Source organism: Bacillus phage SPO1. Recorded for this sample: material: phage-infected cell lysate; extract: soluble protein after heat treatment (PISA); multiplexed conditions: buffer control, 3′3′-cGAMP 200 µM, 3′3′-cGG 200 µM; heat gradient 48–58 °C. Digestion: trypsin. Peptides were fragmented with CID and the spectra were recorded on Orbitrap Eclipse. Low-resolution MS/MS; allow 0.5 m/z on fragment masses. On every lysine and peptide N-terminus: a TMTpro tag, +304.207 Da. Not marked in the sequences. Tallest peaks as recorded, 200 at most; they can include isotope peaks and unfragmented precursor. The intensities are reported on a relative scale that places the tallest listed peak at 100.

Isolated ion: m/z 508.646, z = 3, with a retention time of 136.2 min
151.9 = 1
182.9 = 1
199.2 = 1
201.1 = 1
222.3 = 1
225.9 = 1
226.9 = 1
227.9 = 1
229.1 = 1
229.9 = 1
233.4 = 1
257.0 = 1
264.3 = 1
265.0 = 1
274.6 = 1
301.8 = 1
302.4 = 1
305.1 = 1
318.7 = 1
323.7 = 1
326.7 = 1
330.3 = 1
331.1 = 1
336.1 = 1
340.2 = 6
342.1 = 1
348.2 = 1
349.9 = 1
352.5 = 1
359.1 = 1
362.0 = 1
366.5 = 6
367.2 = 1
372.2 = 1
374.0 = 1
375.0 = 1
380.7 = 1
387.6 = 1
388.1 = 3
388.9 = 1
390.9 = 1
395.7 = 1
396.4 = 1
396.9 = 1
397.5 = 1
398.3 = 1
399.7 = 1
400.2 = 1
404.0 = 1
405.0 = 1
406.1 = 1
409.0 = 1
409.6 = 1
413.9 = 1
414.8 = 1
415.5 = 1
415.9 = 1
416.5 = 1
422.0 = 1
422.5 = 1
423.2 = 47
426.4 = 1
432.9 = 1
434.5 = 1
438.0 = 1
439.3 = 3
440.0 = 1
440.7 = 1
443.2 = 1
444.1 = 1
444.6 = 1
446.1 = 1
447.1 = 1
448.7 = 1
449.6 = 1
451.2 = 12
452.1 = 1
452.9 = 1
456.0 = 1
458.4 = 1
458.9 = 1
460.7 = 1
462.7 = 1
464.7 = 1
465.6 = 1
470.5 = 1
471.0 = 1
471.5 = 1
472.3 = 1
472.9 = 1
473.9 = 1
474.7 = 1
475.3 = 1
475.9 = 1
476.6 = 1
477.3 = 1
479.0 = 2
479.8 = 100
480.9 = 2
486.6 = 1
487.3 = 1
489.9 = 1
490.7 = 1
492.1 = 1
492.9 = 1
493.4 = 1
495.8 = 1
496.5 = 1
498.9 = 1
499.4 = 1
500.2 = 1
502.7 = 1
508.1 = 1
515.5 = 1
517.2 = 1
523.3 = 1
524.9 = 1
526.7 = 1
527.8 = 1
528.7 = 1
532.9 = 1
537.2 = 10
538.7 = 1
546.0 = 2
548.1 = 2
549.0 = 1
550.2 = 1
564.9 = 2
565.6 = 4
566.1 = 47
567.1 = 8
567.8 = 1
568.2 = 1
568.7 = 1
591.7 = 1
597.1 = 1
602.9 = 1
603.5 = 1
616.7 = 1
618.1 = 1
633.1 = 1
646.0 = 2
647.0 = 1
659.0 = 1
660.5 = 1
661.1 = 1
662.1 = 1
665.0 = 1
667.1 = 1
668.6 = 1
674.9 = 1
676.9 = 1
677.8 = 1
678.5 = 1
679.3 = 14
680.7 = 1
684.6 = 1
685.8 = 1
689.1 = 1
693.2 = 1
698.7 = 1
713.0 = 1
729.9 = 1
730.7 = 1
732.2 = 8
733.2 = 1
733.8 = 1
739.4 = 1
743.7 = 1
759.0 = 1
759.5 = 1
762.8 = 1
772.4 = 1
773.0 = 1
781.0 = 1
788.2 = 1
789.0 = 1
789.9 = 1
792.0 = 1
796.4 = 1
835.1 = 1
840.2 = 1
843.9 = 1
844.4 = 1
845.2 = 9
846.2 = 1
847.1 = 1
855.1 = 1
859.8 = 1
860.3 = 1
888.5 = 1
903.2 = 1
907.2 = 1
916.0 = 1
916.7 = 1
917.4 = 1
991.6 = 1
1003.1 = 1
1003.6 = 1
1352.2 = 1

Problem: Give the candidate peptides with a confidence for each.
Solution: GIQELIDK [98%]

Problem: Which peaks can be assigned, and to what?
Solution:
479.8	b6^2+
423.2	b5^2+
566.1	y2
679.3	y3
451.2	y1
537.2	b7^2+
845.2	b5
732.2	b4
567.1	y2 M+1
340.2	y3^2+
366.5	b4^2+
548.1	y2-H2O
846.2	b5 M+1
733.2	b4 M+1
452.1	y1 M+1
549.0	y2-H2O M+1